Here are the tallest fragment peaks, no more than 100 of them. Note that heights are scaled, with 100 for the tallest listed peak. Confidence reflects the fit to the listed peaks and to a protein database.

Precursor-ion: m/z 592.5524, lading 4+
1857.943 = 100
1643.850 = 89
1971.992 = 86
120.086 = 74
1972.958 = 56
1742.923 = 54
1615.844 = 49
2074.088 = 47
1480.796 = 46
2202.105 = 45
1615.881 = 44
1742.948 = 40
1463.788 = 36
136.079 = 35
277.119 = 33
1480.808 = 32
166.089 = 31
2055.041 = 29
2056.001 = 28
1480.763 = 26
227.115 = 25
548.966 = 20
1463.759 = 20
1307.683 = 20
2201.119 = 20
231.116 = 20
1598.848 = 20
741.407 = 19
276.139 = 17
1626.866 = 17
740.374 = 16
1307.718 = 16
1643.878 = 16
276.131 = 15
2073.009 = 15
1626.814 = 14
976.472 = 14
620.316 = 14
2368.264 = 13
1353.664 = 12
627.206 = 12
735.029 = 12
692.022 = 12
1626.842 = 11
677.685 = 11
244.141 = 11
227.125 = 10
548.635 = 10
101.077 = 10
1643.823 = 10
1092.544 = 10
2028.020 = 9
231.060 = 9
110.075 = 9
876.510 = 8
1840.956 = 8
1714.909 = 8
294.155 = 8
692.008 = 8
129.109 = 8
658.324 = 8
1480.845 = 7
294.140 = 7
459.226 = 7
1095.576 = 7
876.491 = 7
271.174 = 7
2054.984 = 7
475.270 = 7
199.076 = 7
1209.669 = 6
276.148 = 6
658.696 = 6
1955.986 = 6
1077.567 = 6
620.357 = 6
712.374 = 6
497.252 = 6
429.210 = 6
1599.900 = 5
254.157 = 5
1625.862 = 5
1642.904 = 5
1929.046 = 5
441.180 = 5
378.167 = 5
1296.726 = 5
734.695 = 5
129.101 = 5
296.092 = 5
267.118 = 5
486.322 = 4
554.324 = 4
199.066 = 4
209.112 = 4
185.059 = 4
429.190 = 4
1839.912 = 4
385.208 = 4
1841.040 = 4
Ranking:
1. SRPGRGEPRFIAVGYVDDTQF	99%
Modified residues: none | Calculated mass: 2366.1767 Da | Explained intensity: 38% | Taxon: Homo sapiens | Precursor neutral mass: 2366.180 Da | Order not shown by the fragments: S1-R2, P3-R5, G6-E7, P8-V13, D18-T19
Annotated peaks: b17 = 1857.943, b19 = 2074.088, b20 = 2202.105, a15 = 1615.881, b16 = 1742.948, b14-NH3 = 1463.788, y2-NH3 = 277.119, b14 = 1480.808, y1 = 166.089, b19-H2O = 2056.001, b2-NH3 = 227.115, b15+++ isotope = 548.966, b12-NH3 = 1307.683, b7 = 740.374, b15 = 1643.878, y17-H2O++ = 976.472, b20+++ isotope = 735.029, b19+++ = 692.022, b15-NH3 = 1626.842, b2 = 244.141, b15+++ = 548.635, b20-H2O++ = 1092.544, b17-NH3 = 1840.956, y2 = 294.140, b13+++ = 475.270, b18-NH3 = 1955.986, b15-H2O = 1625.862, y3-NH3 = 378.167, b20+++ = 734.695, b5 = 554.324

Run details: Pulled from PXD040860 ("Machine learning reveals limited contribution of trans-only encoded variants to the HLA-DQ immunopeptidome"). In terms of species, the sample is from Homo sapiens. Sample details: run type: fraction series; strain: IHW09084; material: HLA-homozygous B lymphoblastoid cells; medium: RPMI with 15% fetal bovine serum and sodium pyruvate; extract: HLA-DQ-bound peptides (SPVL3 antibody affinity eluate); fraction: RP-HPLC fraction 23. Undigested sample; no protease applied. Acquisition instrument: TripleTOF 5600.